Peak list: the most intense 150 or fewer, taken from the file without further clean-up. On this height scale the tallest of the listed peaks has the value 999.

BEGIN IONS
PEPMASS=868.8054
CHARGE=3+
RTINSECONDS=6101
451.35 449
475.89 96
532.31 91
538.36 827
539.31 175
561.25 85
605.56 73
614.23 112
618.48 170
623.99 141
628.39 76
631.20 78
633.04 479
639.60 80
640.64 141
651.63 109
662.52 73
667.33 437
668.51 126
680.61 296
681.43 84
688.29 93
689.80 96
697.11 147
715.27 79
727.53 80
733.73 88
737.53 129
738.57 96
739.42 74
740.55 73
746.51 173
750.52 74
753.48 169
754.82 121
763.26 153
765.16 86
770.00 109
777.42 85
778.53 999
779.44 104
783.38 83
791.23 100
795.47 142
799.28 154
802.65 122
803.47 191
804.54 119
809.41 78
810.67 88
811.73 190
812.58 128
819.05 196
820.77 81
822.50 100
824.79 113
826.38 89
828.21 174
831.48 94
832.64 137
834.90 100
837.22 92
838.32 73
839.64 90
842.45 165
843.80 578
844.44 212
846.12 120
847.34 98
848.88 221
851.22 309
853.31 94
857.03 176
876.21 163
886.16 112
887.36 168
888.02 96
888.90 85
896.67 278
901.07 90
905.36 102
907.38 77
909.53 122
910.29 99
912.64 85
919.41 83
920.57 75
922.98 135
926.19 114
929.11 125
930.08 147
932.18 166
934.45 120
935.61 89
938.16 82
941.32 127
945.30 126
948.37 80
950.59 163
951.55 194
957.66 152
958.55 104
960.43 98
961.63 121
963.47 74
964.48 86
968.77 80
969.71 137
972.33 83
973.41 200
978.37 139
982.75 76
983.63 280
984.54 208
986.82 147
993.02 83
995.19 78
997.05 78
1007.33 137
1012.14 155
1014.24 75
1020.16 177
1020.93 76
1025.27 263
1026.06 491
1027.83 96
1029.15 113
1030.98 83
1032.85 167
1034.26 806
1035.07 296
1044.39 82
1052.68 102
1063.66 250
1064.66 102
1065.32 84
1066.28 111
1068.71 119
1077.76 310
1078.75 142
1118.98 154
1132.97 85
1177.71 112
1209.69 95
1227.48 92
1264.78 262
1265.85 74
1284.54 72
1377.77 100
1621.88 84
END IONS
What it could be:
#1 [TMTpro]-SLLQGFINSLDESTQESK[TMTpro] [99%]
Molecular formula: C101[13C]14H188N24[15N]4O39
Bond coverage: 13 of 17
Precursor neutral mass: 2603.394 Da
Specificity: one end was not made by the enzyme
Order not shown by the fragments: S1-L3, D11-E12, S13-T14
Peak annotations: 451.35: y1+, 538.36: y2+, 539.31: y2+ 13C, 618.48: b3+, 633.04: b9++, 667.33: y3+, 668.51: y3+ 13C, 746.51: b4+, 777.42: y4-H2O+, 795.47: y4+, 803.47: b5+, 804.54: b5+ 13C, 828.21: y12++, 930.08: y14++, 950.59: b6+, 969.71: b15++, 983.63: y6+, 984.54: y6+ 13C, 1034.26: b16++, 1063.66: b7+, 1064.66: b7+ 13C, 1077.76: b17++, 1177.71: b8+, 1264.78: b9+, 1265.85: b9+ 13C, 1377.77: b10+, 1621.88: b12+

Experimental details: Taxonomy: Homo sapiens. The sample: material: retina (macular punch inferior to fovea); mixed in multiplex: post-mortem interval 12 h and 18 h, 7 donors; fraction: high pH fraction 32% acetonitrile. Digest: trypsin. These are CID spectra acquired on Orbitrap Eclipse. Fragment masses are of low resolution, good to about 0.5 m/z.